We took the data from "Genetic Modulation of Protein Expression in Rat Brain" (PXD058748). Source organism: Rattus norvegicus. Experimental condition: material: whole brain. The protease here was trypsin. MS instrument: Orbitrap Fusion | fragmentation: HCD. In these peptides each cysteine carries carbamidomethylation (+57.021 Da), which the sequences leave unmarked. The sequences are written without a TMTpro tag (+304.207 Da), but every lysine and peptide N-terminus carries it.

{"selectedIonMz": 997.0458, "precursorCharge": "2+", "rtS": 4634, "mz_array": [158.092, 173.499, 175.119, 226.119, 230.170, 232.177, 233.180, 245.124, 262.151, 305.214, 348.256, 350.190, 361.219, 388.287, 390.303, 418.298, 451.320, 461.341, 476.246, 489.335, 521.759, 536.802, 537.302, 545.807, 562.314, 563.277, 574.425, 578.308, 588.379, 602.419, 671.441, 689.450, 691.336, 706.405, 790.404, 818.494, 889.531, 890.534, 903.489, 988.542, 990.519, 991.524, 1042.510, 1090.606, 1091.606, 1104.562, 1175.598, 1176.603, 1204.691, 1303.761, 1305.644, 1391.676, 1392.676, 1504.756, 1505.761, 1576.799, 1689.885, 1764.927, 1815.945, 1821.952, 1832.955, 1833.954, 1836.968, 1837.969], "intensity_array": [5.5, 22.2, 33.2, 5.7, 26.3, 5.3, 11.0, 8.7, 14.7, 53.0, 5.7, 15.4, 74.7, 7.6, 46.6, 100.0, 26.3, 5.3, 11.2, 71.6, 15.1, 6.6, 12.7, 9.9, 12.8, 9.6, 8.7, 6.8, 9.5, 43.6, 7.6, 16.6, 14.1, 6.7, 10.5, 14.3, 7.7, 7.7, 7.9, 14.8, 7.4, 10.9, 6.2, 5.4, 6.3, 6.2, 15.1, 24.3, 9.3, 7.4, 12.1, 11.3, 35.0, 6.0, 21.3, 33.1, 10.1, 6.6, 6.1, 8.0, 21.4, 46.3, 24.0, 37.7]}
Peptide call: LALSEANSLVQSDVSR (0.99)
Modifications: only the fixed ones
Molecular formula: C78[13C]7H146N22[15N]2O30
Error: -2.1 ppm
Share of listed intensity explained: 55%
Bonds covered: 15 of 15
Source protein: Uncharacterized protein RGD1309188_predicted (Timm29, A6JNT6)
Location: 252-267
Interpreted peaks:
158.09,y1-NH3
175.12,y1
245.12,y2-NH3
262.15,y2
305.21,tag ion
361.22,y3
390.30,a1
418.30,b1
461.34,a2
476.25,y4
489.34,b2
563.28,y5
574.43,a3
602.42,b3
671.44,b4-H2O
689.45,b4
691.34,y6
790.40,y7
818.49,b5
889.53,b6
890.53,b6 M+1
903.49,y8
988.54,precursor-NH3²⁺
990.52,y9
1090.61,b8
1091.61,b8 M+1
1104.56,y10
1175.60,y11
1391.68,y13
1504.76,y14